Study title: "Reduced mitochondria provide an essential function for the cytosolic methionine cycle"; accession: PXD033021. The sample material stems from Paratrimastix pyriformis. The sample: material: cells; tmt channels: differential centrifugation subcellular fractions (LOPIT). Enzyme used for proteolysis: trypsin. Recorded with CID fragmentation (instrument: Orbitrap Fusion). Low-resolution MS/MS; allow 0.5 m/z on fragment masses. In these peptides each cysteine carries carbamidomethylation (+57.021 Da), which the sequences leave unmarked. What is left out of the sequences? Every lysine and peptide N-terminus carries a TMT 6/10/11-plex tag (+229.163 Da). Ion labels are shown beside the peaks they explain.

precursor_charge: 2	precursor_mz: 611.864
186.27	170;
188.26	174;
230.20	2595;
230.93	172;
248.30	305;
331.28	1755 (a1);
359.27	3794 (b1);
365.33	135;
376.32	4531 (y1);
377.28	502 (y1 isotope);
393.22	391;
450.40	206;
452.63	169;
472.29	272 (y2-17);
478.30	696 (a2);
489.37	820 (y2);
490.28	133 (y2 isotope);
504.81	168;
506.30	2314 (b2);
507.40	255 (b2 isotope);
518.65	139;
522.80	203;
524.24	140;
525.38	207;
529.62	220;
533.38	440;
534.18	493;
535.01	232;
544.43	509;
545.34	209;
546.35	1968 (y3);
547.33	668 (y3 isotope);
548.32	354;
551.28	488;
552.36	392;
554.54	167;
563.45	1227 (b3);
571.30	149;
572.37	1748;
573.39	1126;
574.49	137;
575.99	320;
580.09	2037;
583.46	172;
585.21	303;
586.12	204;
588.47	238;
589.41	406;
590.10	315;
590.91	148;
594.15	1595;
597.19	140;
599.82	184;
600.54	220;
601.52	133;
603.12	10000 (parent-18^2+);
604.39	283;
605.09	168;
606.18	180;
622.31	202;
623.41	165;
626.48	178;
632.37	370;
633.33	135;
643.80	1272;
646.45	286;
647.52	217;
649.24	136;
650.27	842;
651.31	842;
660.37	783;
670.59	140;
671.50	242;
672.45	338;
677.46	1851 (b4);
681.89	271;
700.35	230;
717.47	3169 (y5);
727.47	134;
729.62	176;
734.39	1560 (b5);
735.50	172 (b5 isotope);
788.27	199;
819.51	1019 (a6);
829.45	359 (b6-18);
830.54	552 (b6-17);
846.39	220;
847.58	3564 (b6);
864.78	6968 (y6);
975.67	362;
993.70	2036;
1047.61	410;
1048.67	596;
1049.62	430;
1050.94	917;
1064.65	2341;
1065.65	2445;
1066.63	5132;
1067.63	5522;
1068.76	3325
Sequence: EFGNGIK
Estimated probability: 99%
Runners-up: none in contention
Modifications: only the fixed ones; Formula: C50[13C]8H93N11[15N]2O15; Bond coverage: 6 of 6; Protein match: Aminoacyl-histidine dipeptidase (PAPYR_8280, A0ABQ8UAY5); Residues: 226-232; Organism: Paratrimastix pyriformis; Order taken from the database: none